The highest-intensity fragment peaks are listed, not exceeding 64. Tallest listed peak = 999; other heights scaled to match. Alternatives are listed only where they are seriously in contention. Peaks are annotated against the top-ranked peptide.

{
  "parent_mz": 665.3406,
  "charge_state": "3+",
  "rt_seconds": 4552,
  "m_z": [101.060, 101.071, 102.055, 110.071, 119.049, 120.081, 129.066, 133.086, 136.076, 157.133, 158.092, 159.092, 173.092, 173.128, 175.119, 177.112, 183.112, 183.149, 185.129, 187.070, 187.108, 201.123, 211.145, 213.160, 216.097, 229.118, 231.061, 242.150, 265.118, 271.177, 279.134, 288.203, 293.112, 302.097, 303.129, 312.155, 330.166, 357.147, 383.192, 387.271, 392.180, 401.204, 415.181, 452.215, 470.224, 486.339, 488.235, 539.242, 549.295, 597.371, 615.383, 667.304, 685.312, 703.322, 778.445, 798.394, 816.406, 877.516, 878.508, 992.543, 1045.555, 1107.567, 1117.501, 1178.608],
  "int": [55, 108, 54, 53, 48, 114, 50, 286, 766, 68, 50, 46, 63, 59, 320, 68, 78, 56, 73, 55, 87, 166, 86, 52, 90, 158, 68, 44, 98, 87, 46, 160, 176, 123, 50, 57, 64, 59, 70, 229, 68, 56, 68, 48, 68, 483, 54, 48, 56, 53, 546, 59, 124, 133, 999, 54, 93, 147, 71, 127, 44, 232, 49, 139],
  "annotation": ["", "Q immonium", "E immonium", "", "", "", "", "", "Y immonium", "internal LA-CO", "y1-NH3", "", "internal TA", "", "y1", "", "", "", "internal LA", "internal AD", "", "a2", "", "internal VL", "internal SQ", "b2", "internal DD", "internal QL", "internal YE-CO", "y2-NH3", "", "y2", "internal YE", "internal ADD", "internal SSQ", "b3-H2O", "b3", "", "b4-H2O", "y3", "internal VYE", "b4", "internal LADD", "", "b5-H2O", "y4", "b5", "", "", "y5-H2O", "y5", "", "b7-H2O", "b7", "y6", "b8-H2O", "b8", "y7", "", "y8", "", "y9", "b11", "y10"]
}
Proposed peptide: LDTASSQLADDVYEVVLR, 99%
Chemical formula: C86H140N22O32
Monoisotopic mass: 1993.0004 Da
Intensity explained: 82%
Observed mass: 1993.000 Da
Peptide ends: one end was not made by the enzyme

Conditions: Proteolytic enzyme: trypsin. Peptides were fragmented with HCD and the spectra were recorded on Q Exactive HF.